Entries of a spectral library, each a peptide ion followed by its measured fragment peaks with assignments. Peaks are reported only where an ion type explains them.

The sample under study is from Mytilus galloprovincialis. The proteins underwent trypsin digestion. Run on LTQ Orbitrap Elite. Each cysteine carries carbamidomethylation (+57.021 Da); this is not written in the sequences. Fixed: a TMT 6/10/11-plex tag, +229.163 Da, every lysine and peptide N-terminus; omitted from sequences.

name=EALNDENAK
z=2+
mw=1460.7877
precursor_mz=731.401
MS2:
• 230.170[100] intact tag
• 331.218[29] a1
• 359.120[3] internal-NDE
• 359.212[52] b1
• 376.275[21] y1
• 402.255[16] a2
• 430.249[44] b2
• 447.312[15] y2
• 515.338[8] a3
• 543.334[22] b3
• 561.355[11] y3
• 657.377[13] b4
• 672.390[4] y4-H2O
• 690.397[17] y4
• 772.403[35] b5
• 805.424[8] y5
• 873.450[6] a6
• 901.445[15] b6
• 919.467[15] y6
• 1015.489[16] b7
• 1032.551[6] y7
• 1086.526[2] b8
• 1103.589[6] y8
• 1461.789[18] prec
END
Posterior probability: 0.99

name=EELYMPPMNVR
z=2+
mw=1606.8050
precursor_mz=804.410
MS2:
• 104.052[12] immonium M
• 136.076[21] immonium Y
• 158.092[7] y1-NH3
• 175.119[37] y1
• 230.170[100] intact tag
• 274.188[7] y2
• 326.153[13] internal-MPP
• 331.218[18] a1
• 343.144[17] internal-PMN
• 359.213[26] b1
• 371.203[10] y3-NH3
• 440.195[25] internal-PPMN
• 442.211[11] internal-PMNV
• 460.261[18] a2
• 488.255[47] b2
• 539.264[7] internal-PPMNV
• 573.343[16] a3
• 599.293[7] y5-NH3
• 601.339[69] b3
• 616.322[16] y5
• 696.349[59] y6-NH3
• 713.375[57] y6
• 736.407[11] a4
• 764.401[71] b4
• 827.388[7] y7-NH3
• 844.416[11] y7
• 895.441[41] b5
END
Posterior probability: 0.99

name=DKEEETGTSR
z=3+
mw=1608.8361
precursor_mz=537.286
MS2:
• 102.055[10] immonium E
• 112.087[13] immonium R-NH3
• 158.093[30] y1-NH3
• 175.119[77] y1
• 230.170[100] intact tag
• 245.125[26] y2-NH3
• 262.151[15] y2
• 345.198[35] b1
• 403.194[9] y4-NH3
• 416.252[11] b3^2+
• 420.220[21] y4
• 521.268[32] y5
• 650.310[35] y6
• 779.354[23] y7
• 908.391[16] y8
• 960.541[37] b4
• 1061.588[36] a5
• 1089.587[39] b5
• 1162.631[20] a6
• 1190.627[23] b6
• 1247.650[35] b7
• 1265.661[44] y9
• 1609.837[85] prec
END
Posterior probability: 0.99